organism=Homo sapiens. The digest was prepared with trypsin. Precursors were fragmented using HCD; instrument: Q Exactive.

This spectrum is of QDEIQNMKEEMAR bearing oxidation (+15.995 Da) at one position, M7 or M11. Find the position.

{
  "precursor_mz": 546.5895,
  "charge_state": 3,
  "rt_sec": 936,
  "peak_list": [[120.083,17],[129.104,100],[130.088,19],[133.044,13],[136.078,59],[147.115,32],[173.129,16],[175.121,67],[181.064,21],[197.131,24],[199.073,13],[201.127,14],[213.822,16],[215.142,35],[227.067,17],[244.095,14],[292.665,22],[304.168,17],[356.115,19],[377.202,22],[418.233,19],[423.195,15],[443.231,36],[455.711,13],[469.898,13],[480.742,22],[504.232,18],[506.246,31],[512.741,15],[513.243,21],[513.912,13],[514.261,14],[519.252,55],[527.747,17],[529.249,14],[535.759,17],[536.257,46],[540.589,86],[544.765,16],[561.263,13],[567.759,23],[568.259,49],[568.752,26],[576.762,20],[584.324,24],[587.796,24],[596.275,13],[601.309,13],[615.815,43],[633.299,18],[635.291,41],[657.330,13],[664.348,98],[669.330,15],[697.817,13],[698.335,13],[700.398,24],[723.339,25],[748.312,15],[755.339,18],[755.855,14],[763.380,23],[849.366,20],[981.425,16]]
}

M7 bears the modification, and the peptide is QDEIQNM[Oxidation]KEEMAR. Evidence: y(4) at 506.246, y(5) at 635.291 and y(6) at 763.380. Fits M7. Does not fit M11.

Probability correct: 99%
Fragment assignments:
  540.589 p-18^3
  175.121 y(1)
  568.259 y(9)-17^2
  635.291 y(5)
  506.246 y(4)
  723.339 y(12)-64^2
  567.759 y(9)-18^2
  763.380 y(6)
  377.202 y(3)
  576.762 y(9)^2
  356.115 b(3)-17
  504.232 y(8)-17^2
  633.299 y(10)^2
  755.339 y(12)^2
  227.067 b(2)-17
  544.765 y(9)-64^2
  512.741 y(8)^2
  244.095 b(2)
  596.275 b(5)-18
  455.711 y(7)^2
  697.817 y(11)^2
  601.309 y(10)-64^2